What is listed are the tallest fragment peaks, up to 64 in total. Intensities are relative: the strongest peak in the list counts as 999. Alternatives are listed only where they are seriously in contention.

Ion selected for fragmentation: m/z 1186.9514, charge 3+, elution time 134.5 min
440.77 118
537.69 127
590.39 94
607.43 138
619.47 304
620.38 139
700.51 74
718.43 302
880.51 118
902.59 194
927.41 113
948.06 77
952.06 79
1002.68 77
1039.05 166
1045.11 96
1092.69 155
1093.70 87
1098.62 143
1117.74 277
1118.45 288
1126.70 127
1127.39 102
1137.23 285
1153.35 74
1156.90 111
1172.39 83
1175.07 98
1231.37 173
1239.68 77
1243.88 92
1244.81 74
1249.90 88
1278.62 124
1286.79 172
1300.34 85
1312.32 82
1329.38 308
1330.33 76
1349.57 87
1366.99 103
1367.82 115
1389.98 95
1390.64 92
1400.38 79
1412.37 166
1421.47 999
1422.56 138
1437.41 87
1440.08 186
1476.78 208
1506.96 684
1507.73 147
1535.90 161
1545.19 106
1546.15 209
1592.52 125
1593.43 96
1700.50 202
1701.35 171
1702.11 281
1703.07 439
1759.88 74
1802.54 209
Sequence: (tmtpro)-ALTQPSPVSTPSSVQFFLQEDDSADRK(tmtpro) [0.99]
PTMs: a TMTpro tag on the N-terminus and a TMTpro tag on K27 | Calculated monoisotopic mass: 3557.8499 Da | Bond coverage: 13 of 26 | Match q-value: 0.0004 | From protein: Anion exchange protein 2 (SLC4A2, P04920) | Position in protein: 139-165 | Taxon: Homo sapiens | Precursor neutral mass: 3557.832 Da | Residues the ladder does not order: P5-S6, P7-V8, S9-T10, P11-S12, S13-V14, Q15-L18, E20-D22, S23-D25, R26-K27
Labelled peaks:
| m/z | ion |
|---|---|
| 1421.47 | y(23)++ |
| 1329.38 | y(21)++ |
| 718.43 | b(4) |
| 1137.23 | y(17)++ |
| 902.59 | b(6) |
| 1231.37 | y(19)++ |
| 1286.79 | b(10) |
| 1412.37 | y(23)-H2O++ |
| 1535.90 | y(25)++ |
| 1098.62 | b(8) |
| 607.43 | y(2) |
| 1592.52 | y(26)++ |
| 880.51 | y(5) |
| 440.77 | y(5)++ |
| 1367.82 | y(9) |
| 1045.11 | y(15)++ |
| 590.39 | b(3) |
| 952.06 | y(13)++ |
| 1239.68 | y(8) |
| 948.06 | y(23)+++ |
| 700.51 | b(4)-H2O |

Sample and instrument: Taxon: Homo sapiens. Recorded for this sample: strain: HEK293A; material: cells; extract: streptavidin pulldown of biotinylated proteins; multiplexed conditions: Galphaq(Q209L)-TurboID, Galphaq(wild type)-TurboID, TurboID-CaaX control. Enzyme used for proteolysis: trypsin. Tandem mass spectra were obtained on Orbitrap Fusion by means of CID fragmentation. The fragment scans are low resolution (about ±0.5 m/z).